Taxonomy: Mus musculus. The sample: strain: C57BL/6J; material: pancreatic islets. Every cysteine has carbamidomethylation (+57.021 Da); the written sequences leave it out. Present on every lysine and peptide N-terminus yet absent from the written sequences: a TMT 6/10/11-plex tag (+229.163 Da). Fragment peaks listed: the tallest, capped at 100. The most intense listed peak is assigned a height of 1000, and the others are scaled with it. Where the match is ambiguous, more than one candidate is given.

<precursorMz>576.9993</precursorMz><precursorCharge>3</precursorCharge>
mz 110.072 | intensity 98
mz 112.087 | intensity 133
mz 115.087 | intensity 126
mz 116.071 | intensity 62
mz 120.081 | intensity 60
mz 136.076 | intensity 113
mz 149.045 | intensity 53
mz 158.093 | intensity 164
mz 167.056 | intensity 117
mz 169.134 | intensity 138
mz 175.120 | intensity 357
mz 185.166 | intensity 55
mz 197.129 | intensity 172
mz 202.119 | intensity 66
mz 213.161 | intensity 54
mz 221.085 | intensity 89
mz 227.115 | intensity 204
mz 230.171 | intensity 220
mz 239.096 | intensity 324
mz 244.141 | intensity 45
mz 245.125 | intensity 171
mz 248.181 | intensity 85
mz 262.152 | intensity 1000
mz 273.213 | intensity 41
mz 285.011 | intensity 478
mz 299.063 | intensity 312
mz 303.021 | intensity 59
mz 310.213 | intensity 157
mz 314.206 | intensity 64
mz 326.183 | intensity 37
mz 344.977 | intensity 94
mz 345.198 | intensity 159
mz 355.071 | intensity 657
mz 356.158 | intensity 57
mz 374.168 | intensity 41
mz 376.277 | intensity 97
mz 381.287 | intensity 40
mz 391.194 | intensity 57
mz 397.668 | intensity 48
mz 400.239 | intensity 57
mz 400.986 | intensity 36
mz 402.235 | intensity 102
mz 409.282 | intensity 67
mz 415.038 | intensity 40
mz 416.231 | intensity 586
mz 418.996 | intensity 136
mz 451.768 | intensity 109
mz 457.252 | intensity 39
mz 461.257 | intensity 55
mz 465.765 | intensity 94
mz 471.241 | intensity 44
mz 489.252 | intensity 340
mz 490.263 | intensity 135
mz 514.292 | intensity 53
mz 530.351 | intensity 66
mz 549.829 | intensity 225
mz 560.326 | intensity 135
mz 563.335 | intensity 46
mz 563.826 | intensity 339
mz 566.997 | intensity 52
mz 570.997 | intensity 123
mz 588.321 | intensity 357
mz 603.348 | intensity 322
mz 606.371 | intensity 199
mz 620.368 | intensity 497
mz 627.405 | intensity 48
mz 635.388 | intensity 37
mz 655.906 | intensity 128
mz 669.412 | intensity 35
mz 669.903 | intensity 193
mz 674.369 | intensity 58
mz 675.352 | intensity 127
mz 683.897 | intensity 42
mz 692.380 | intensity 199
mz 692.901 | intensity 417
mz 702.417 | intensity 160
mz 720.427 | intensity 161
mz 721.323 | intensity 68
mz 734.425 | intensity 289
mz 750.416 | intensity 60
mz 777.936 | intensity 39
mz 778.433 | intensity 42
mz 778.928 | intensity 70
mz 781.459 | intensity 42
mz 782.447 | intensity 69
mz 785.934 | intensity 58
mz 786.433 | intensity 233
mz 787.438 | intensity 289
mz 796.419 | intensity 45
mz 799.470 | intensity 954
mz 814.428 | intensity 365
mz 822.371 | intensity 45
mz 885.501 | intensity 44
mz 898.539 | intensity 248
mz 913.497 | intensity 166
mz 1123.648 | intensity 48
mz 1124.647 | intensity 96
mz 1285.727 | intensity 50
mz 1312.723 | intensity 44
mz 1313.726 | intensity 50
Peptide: N(deam)GSVSRVPVLVESR
Reliability: 0.99
Mods: deamidation on N1 | Monoisotopic mass: 1727.9733 Da | Precursor error: +1.6 ppm | Explained intensity: 61% | Bond coverage: 12 of 13 | Protein: Sulfhydryl oxidase 1 (Qsox1, Q8BND5) | Position in protein: 246-259 | Protein's organism: Mus musculus | Measured neutral mass: 1727.976 Da | Residues whose order the peaks leave open: G2-S3
Peak labels: 175.120 -> y1 +R, 262.152 -> y2 +S, 391.194 -> y3 +E, 490.263 -> y4 +V, 603.348 -> y5 +L, 702.417 -> y6 +V, 799.470 -> y7 +P, 400.239 -> y7^2, 898.539 -> y8 +V, 692.901 -> y13^2, 345.198 -> b1 +N(deam), 489.252 -> b3 +GS, 588.321 -> b4 +V, 675.352 -> b5 +S, 416.231 -> b6^2 +R, 465.765 -> b7^2 +V, 514.292 -> b8^2 +P, 563.826 -> b9^2 +V, 620.368 -> b10^2 +L, 669.903 -> b11^2 +V, 734.425 -> b12^2 +E, 777.936 -> b13^2 +S, 158.093 -> y1-NH3, 244.141 -> y2-H2O, 245.125 -> y2-NH3, 374.168 -> y3-NH3, 781.459 -> y7-H2O, 782.447 -> y7-NH3, 1124.647 -> y10-NH3, 683.897 -> y13-H2O^2, 471.241 -> b3-H2O, 814.428 -> b6-NH3, 913.497 -> b7-NH3, 457.252 -> b7-NH3^2, 461.257 -> a3, 560.326 -> a4, 570.997 -> p-H2O^3, 169.134 -> int VP-CO, 185.166 -> int VL-CO, 197.129 -> int VP, 213.161 -> int VL, 310.213 -> int PVL, 409.282 -> int VPVL, 112.087 -> imm(R-NH3), 230.171 -> intact tag, 778.433 -> b13^2 13C, 778.928 -> b13^2 13C2